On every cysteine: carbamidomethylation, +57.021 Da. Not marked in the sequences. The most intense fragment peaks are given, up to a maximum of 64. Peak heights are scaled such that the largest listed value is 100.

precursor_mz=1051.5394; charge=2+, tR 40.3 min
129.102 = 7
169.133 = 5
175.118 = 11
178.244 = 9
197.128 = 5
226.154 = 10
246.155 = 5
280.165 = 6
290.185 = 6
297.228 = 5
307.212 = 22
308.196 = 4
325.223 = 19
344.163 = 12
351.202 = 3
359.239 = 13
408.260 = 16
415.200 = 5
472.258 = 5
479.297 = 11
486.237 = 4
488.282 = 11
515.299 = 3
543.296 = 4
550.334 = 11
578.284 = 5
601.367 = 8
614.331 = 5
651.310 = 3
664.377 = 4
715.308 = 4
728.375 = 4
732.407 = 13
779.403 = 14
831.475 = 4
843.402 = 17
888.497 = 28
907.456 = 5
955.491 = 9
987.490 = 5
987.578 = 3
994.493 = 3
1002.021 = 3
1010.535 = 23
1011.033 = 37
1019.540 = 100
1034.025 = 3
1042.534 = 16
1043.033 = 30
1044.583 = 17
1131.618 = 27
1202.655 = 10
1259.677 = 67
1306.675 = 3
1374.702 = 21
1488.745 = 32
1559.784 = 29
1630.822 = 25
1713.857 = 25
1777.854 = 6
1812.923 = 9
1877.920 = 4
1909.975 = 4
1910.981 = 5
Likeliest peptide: KPVM[+15.9949]AANDGASGVGVMIEIAR
ID confidence: 50%
Other possibilities: KPVM[+15.9949]AANDGASGVGVMIELAR (50%)
These differ only by I and L, which have the same mass.
Measured neutral mass: 2101.064 Da
Fragment assignments, taking the likeliest candidate:
  169.133 internal PV-CO
  175.118 y1
  197.128 internal PV
  226.154 b2
  246.155 y2
  297.228 a3
  307.212 b3-H2O
  308.196 b3-NH3
  325.223 b3
  344.163 internal PVM[+15.9949]
  359.239 y3
  408.260 b4-CH4SO
  415.200 internal PVM[+15.9949]A
  472.258 b4
  479.297 b5-CH4SO
  486.237 b10++
  488.282 y4
  515.299 a5
  543.296 b5
  550.334 b6-CH4SO
  601.367 y5
  614.331 b6
  664.377 b7-CH4SO
  728.375 b7
  732.407 y6
  779.403 b8-CH4SO
  831.475 y7
  843.402 b8
  888.497 y8
  907.456 b10-CH4SO
  955.491 y20-CH4SO++
  987.490 y20++
  994.493 b11-CH4SO
  1019.540 parent-CH4SO++
  1042.534 parent-H2O++
  1043.033 parent-NH3++
  1044.583 y10
  1131.618 y11
  1202.655 y12
  1259.677 y13
  1306.675 b15-CH4SO
  1374.702 y14
  1488.745 y15
  1559.784 y16
  1630.822 y17
  1713.857 y18-CH4SO
  1777.854 y18
  1812.923 y19-CH4SO
  1909.975 y20-CH4SO
  1910.981 y20-CH4SO isotope

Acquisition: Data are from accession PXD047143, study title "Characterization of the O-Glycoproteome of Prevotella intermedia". The sample originates from Prevotella intermedia ATCC 25611 = DSM 20706. Recorded for this sample: strain: ATCC 25611. The enzyme used for digestion was trypsin. Instrument for these spectra: Orbitrap Fusion Lumos.